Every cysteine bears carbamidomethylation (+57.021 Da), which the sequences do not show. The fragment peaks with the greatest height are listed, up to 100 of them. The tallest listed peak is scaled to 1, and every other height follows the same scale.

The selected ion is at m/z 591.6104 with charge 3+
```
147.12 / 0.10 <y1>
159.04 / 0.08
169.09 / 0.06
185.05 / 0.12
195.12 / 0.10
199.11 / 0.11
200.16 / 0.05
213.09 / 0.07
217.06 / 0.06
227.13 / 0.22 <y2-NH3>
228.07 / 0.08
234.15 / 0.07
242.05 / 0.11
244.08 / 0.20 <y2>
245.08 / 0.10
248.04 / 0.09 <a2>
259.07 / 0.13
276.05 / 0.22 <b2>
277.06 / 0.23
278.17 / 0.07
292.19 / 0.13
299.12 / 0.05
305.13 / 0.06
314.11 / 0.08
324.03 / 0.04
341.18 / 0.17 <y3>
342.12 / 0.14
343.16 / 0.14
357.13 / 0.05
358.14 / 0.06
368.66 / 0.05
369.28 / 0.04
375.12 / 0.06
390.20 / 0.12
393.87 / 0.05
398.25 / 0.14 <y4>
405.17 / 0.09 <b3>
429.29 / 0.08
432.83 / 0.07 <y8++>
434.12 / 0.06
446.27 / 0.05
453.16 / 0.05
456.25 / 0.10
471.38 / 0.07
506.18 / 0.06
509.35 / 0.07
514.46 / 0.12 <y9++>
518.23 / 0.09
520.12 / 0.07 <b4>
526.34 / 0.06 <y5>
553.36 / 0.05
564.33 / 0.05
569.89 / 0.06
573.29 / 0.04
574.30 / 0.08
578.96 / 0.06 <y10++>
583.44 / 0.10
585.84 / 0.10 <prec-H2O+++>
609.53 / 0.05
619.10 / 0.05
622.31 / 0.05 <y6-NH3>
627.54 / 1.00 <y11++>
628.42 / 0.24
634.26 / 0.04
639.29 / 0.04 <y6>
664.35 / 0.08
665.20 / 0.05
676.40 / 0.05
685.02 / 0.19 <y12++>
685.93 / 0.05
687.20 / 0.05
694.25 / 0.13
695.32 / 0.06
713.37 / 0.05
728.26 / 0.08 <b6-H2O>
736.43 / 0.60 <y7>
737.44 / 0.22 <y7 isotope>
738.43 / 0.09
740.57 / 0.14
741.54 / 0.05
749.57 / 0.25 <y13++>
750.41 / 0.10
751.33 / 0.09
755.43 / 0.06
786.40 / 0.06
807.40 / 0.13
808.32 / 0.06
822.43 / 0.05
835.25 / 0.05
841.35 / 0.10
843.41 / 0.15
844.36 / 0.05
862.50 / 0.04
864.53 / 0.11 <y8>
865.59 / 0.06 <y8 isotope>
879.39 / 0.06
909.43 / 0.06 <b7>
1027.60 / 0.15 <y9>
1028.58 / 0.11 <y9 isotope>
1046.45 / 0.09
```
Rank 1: DCEDPEYKPLQGPPK
Estimated probability: 99%
Other candidates: n/a
PTMs: only the fixed ones; Molecular formula: C77H117N19O27S; Calculated mass: 1771.8087 Da; Precursor error: +0.4 ppm; Observed mass: 1771.809 Da

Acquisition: This sample is of Homo sapiens origin. Recorded for this sample: strain: iPSC-derived neural progenitor line GM8330-8; material: nuclear fraction; treatment: CHD8 immunoprecipitation (antibody NB100-60417, N-terminal); extract: co-immunoprecipitate, in-gel trypsin digest. The digesting enzyme was trypsin. Acquired on Orbitrap Fusion with HCD. The fragment scans are low resolution (about ±0.5 m/z).